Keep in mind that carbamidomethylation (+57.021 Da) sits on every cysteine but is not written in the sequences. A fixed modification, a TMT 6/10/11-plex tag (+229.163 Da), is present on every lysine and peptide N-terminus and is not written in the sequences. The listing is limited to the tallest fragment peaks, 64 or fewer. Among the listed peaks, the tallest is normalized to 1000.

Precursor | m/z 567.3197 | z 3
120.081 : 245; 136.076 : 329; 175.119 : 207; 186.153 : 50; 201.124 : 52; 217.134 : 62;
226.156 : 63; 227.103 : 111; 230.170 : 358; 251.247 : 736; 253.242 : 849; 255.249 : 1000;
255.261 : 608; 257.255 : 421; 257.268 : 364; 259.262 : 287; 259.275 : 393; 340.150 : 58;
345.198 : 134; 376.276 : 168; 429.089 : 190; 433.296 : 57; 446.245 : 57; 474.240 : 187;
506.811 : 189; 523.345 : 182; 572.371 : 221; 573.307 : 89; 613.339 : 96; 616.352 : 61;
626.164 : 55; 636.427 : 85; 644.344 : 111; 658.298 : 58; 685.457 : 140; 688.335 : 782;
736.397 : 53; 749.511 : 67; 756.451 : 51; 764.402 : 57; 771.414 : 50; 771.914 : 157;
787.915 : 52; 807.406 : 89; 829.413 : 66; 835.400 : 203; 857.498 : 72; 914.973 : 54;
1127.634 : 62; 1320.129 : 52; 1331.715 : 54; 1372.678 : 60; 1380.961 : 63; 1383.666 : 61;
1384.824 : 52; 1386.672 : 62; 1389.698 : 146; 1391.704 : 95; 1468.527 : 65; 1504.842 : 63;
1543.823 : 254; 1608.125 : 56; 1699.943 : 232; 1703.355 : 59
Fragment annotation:
immonium F	120.081
immonium Y	136.076
y1	175.119
tag ion	230.170
b1	345.198
a2	446.245
b2	474.240
y6(2+)	506.811
y3-NH3	572.371
b3	573.307
y4-NH3	685.457
b4	688.335
a5	807.406
b5	835.400
y7	1127.634
precursor	1699.943
Suggested sequence: DEVDFYLGKR (99%)
Modifications: only the fixed ones; Chemical formula: C72[13C]8H124N16[15N]2O22; Error: +1.5 ppm; Cleavages seen: 6 of 9; Source protein: Large ribosomal subunit protein eL33 (A0A3Q2G7M4); Location: 37-46; Precursor neutral mass: 1698.937 Da

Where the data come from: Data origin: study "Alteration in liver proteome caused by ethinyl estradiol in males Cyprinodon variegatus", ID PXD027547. Derived from Cyprinodon variegatus. Conditions of this sample: run type: fraction series; material: liver; sex: male; TMT mix: 5 ethinyl estradiol 100 ng/L pools and 5 solvent control (DMSO) pools; time: 7 days exposure. The digesting enzyme was trypsin. The measurements were made on LTQ Orbitrap Elite.